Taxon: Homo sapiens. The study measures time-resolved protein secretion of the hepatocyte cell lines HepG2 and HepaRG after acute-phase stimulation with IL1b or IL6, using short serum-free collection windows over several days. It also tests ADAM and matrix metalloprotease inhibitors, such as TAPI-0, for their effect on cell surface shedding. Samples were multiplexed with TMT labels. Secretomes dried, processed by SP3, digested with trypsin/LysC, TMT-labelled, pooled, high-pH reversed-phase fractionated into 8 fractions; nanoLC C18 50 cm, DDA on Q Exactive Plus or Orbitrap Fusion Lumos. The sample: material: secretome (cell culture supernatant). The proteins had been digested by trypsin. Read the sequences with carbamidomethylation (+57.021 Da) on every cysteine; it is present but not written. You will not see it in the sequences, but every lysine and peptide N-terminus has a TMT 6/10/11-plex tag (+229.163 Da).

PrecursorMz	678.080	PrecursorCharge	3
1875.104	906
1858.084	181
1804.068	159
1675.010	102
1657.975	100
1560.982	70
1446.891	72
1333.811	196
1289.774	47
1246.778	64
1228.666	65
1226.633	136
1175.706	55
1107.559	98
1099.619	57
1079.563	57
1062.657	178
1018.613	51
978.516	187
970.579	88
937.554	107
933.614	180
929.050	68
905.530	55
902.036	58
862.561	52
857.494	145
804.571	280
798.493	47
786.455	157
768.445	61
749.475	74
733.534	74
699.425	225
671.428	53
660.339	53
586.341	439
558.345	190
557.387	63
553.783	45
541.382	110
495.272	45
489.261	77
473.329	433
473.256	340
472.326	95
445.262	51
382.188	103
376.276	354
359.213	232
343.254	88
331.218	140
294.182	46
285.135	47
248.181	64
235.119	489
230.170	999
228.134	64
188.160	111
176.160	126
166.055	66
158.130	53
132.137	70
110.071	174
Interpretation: ENLISALEEAKK
Confidence in the match: 99%
Modifications: only the fixed ones | Calculated mass: 2031.2184 Da | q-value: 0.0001 | Species: Homo sapiens | Residues the ladder does not order: none
Annotated peaks:
- 230.170: intact tag
- 331.218: a1+
- 359.213: b1+
- 376.276: y1+
- 445.262: a2+
- 473.256: b2+
- 558.345: a3+
- 586.341: b3+
- 671.428: a4+
- 699.425: b4+
- 733.534: y2+
- 768.445: b5-H2O+
- 786.455: b5+
- 804.571: y3+
- 857.494: b6+
- 933.614: y4+
- 970.579: b7+
- 1062.657: y5+
- 1099.619: b8+
- 1228.666: b9+
- 1246.778: y7+
- 1333.811: y8+
- 1446.891: y9+